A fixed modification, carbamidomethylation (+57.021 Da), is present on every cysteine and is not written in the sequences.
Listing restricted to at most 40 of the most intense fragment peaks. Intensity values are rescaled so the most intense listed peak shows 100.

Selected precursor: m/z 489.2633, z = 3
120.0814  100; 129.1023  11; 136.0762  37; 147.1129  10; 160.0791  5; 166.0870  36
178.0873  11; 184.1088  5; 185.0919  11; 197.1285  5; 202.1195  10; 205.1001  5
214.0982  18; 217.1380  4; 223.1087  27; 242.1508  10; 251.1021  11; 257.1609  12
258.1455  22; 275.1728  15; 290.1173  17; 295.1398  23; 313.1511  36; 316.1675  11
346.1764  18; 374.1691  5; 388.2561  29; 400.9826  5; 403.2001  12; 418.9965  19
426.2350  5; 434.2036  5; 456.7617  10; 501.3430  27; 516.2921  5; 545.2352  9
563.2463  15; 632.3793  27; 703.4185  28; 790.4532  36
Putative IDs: {"YSPSQISAMILQK": "99%"}
Modified residues: none
Elemental formula: C65H108N16O20S
Precursor mass error: +2.3 ppm
Intensity explained: 63%
Bond coverage: 10 of 12
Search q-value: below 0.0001
Protein: Chaperone protein DnaK (dnaK, Q57AD7)
Location: 110-122
Species: Brucella abortus
Observed mass: 1464.768 Da
Order taken from the database: Y1-S2, P3-S4
Assigned peaks:
120.0814  100 [?]; 129.1023  11 [y1-H2O]; 136.0762  37 [imm(Y)]; 147.1129  10 [y1]; 160.0791  5 [?]; 166.0870  36 [?]
178.0873  11 [?]; 184.1088  5 [?]; 185.0919  11 [internal-SP]; 197.1285  5 [?]; 202.1195  10 [?]; 205.1001  5 [?]
214.0982  18 [?]; 217.1380  4 [?]; 223.1087  27 [a2]; 242.1508  10 [internal-QI]; 251.1021  11 [b2]; 257.1609  12 [y2-H2O]
258.1455  22 [y2-NH3]; 275.1728  15 [y2]; 290.1173  17 [internal-SAM]; 295.1398  23 [internal-PSQ-H2O]; 313.1511  36 [internal-PSQ]; 316.1675  11 [internal-AMI]
346.1764  18 [?]; 374.1691  5 [?]; 388.2561  29 [y3]; 400.9826  5 [?]; 403.2001  12 [internal-ISAM]; 418.9965  19 [?]
426.2350  5 [internal-PSQI]; 434.2036  5 [?]; 456.7617  10 [?]; 501.3430  27 [y4]; 516.2921  5 [y9^2]; 545.2352  9 [b5-H2O]
563.2463  15 [b5]; 632.3793  27 [y5]; 703.4185  28 [y6]; 790.4532  36 [y7]

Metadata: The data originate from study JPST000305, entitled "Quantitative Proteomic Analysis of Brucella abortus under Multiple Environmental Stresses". The specimen is from Brucella abortus. Proteins were proteolysed with trypsin. Instrument: Q Exactive.